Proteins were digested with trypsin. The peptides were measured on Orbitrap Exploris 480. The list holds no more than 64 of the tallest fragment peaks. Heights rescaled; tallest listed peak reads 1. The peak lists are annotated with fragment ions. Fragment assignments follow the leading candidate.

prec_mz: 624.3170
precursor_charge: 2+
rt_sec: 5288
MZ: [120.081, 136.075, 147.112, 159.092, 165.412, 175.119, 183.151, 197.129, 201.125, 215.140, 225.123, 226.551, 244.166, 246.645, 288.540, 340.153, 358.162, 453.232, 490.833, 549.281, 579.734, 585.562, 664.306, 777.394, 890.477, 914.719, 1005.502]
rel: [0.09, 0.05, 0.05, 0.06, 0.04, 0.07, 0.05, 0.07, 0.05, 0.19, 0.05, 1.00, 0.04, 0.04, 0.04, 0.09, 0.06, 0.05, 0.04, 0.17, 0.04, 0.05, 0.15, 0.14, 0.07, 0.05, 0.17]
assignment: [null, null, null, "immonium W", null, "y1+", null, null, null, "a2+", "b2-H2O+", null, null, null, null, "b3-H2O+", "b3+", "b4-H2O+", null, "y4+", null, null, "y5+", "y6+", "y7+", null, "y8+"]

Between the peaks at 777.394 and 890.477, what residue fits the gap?
The observed gap, 113.083, agrees with the residue mass of leucine or isoleucine (L/I), 113.084.

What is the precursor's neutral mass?
1246.619 Da, i.e. (m/z − 1.00728) × 2.

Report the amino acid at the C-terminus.
Arginine, R.

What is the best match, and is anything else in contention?
EIDLLDWTSR
How sure: 0.99